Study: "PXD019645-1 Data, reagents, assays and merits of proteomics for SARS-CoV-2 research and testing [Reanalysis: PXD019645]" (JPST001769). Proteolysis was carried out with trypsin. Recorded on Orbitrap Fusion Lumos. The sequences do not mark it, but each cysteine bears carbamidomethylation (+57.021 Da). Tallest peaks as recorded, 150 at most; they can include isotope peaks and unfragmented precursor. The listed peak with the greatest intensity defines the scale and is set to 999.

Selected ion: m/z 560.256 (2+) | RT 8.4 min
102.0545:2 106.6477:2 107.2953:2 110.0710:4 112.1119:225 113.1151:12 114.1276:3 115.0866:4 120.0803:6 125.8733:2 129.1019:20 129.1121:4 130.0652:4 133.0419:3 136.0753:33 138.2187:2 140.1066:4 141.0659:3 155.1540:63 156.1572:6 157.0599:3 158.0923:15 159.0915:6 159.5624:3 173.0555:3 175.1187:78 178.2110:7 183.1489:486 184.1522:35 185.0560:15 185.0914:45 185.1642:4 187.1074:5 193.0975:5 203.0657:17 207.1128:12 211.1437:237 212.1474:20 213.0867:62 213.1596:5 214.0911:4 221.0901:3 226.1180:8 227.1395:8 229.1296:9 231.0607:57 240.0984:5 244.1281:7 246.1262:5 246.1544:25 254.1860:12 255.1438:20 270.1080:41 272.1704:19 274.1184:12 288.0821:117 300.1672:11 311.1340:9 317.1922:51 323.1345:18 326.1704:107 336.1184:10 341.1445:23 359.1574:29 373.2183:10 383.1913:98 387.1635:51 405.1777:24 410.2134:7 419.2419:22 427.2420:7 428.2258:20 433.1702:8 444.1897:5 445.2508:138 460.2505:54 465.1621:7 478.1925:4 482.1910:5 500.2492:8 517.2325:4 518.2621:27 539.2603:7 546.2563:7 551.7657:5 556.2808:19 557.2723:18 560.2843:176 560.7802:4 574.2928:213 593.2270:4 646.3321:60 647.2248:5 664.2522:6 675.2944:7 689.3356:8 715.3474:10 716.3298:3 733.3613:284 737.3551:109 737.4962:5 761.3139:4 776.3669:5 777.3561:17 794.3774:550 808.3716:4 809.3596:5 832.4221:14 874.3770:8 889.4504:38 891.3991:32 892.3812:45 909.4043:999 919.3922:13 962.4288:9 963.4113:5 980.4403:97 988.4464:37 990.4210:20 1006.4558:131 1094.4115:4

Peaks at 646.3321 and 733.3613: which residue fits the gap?
The interval measures 87.0292 and matches serine (S), residue mass 87.0320.

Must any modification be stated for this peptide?
No, none to report.

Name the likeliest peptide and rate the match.
DDGVSWSTPR 99%

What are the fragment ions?
y6: 733.3613
b3: 288.0821
y1: 175.1187
y5: 646.3321
b2: 231.0607
y4: 460.2505
y8: 889.4504
y2-NH3: 255.1438
y2: 272.1704
a2: 203.0657
y1-NH3: 158.0923
y7: 832.4221
y3: 373.2183
y6-H2O: 715.3474
Imm-W: 159.0915
Imm-R: 129.1121
y6-NH3: 716.3298

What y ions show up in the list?
y1, y2, y3, y4, y5, y6, y7 and y8.